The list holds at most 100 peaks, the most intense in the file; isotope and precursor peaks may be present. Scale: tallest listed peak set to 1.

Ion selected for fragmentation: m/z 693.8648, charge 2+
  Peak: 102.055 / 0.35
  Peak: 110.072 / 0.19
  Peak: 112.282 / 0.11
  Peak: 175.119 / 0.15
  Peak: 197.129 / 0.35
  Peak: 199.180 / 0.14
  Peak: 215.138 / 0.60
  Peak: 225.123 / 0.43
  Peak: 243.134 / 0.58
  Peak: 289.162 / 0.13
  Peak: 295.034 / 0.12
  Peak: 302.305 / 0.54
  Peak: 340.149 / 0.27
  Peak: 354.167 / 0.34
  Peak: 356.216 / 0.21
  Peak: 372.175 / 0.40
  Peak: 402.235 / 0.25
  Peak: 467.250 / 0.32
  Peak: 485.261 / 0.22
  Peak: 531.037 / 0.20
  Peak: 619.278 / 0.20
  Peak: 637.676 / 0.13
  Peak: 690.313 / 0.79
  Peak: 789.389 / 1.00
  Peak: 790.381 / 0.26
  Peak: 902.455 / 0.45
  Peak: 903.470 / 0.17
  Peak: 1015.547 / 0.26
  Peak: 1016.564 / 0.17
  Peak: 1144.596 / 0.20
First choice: ELELLVANSENR [confident, 99%]
Molecular formula: C58H99N17O22
Calculated mass: 1385.7151 Da
Precursor error: -0.0 ppm
Explained intensity: 70%
Explained peaks: y7 = 789.389, y6 = 690.313, a2 = 215.138, b2 = 243.134, y8 = 902.455, b2-H2O = 225.123, b3 = 372.175, a1 = 102.055, b3-H2O = 354.167, b4-H2O = 467.250, y9 = 1015.547, b4 = 485.261, internal LEL = 356.216, y10 = 1144.596, y5 = 619.278, y1 = 175.119, y2 = 289.162

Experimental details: Species in the dataset: Hordeum vulgare and Rhizopus arrhizus. Conditions of this sample: treatment: solid-state fermentation with Rhizopus oryzae; material: brewer's spent grain. Digestion protease: trypsin. For these measurements the instrument was Q Exactive HF and fragmentation was done by HCD.